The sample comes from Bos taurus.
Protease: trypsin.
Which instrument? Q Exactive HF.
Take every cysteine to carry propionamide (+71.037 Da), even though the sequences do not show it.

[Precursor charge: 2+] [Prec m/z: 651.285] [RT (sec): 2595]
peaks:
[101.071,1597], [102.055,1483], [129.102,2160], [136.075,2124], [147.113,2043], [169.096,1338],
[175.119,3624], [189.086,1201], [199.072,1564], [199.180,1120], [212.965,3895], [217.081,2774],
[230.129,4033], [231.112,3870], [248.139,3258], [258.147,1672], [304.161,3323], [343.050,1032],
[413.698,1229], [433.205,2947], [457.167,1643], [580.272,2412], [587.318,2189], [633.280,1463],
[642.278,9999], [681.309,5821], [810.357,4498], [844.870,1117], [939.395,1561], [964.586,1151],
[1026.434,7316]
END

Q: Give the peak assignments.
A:
- 175.119: y1+ +R
- 304.161: y2+ +E
- 433.205: y3+ +E
- 580.272: y4+ +F
- 681.309: y5+ +T
- 810.357: y6+ +E
- 939.395: y7+ +E
- 1026.434: y8+ +S
- 101.071: a1+
- 248.139: a2+
- 642.278: p-H2O++
- 189.086: int(SE-CO)
- 199.072: int(SE-H2O)
- 217.081: int(SE)
- 102.055: imm(E)

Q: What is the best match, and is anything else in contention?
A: QFSEETFEER
Probability: 0.99

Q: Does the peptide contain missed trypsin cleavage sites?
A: Count: 0.